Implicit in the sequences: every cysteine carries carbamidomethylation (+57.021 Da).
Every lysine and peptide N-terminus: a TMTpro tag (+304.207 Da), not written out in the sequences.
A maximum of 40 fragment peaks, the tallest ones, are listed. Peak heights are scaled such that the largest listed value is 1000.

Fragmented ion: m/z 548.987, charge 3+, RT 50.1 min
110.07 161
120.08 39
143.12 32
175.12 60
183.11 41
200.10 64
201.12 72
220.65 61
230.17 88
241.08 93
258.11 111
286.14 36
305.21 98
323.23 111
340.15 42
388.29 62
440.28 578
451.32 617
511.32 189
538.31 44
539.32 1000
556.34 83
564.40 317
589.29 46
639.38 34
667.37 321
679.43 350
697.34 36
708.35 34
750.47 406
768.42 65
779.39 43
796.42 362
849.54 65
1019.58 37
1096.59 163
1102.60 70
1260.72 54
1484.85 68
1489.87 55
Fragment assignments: 451.32 is y(1), 564.40 is y(2), 679.43 is y(3), 750.47 is y(4), 849.54 is y(5), 539.32 is b(2), 667.37 is b(3), 796.42 is b(4), 779.39 is b(4)-NH3, 440.28 is a(1), 511.32 is a(2), 639.38 is a(3), 768.42 is a(4), 200.10 is int. AQ, 258.11 is int. QE, 286.14 is int. VAD, 305.21 is intact tag
Top hit: YAQEVADLK
Match probability: 99%
Alternatives: none
Modifications: only the fixed ones
Elemental formula: C62[13C]14H123N13[15N]4O22
Intensity explained: 75%
Cleavages seen: 7 of 8
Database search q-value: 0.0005
Protein match: CAP-Gly domain-containing linker protein 2 (Clip2, O55156)
Organism: Rattus norvegicus
Order taken from the database: Y1-A2

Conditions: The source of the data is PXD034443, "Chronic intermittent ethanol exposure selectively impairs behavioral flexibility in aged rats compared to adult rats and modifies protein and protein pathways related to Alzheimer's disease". The specimen is from Rattus norvegicus. Sample details: material: hippocampus; time: young adult (8 weeks old at start); tmt mix: ethanol gavage and water gavage rats; fraction: 1. The peptides result from digestion with trypsin. The mass spectrometer used for acquisition was Q Exactive HF.